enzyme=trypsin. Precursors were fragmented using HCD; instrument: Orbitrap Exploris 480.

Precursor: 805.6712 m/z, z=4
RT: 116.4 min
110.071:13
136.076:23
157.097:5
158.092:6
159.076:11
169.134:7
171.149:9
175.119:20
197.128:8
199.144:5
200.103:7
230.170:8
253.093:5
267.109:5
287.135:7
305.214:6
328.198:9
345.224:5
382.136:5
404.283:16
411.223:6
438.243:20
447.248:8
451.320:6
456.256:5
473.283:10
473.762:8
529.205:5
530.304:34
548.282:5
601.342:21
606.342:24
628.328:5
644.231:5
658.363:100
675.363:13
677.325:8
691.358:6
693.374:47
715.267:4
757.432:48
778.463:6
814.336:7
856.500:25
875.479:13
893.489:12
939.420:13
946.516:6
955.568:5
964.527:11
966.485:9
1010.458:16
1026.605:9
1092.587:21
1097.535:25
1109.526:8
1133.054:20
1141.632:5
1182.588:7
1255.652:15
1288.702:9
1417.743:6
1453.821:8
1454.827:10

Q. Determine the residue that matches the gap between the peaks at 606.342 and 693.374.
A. Gap: 87.032 | Match: serine (S) | Residue mass: 87.032

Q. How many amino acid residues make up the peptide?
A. 29 residues long.

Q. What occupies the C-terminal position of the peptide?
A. Residue: arginine (R).

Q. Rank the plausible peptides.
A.
1. (tmtpro)-VSDSISAQYPVVDHEFDAVVVGAGGAGLR: 0.99

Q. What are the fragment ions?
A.
y1 +R	175.119
y3 +GL	345.224
y5 +GA	473.283
y6 +G	530.304
y7 +A	601.342
y8 +G	658.363
y9 +V	757.432
y10 +V	856.500
y11 +V	955.568
y12 +A	1026.605
y13 +D	1141.632
y14 +F	1288.702
y15 +E	1417.743
b1 +(tmtpro)-V	404.283
b3 +SD	606.342
b4 +S	693.374
b6 +IS	893.489
b7 +A	964.527
b8 +Q	1092.587
b9 +Y	1255.652
b15^2+	966.485
b17^2+ +FD	1097.535
b18^2+ +A	1133.054
b19^2+ +V	1182.588
y1-NH3	158.092
y3-NH3	328.198
y5-NH3	456.256
b4-H2O	675.363
b6-H2O	875.479
b7-H2O	946.516
internal VG	157.097
internal SA	159.076
internal PV-CO	169.134
internal VV-CO	171.149
internal PV	197.128
internal VV	199.144
internal AQ	200.103
internal DH	253.093
internal HE	267.109
internal SAQ	287.135
internal DHE	382.136
internal PVVD	411.223
internal DHEF	529.205
internal PVVDH	548.282
internal PVVDHE	677.325
imm. H	110.071
imm. Y	136.076
intact tag	305.214

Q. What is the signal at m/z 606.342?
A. The peak at m/z 606.342 is the ion b3, which here means the first 3 residues (VSD), charge 1+.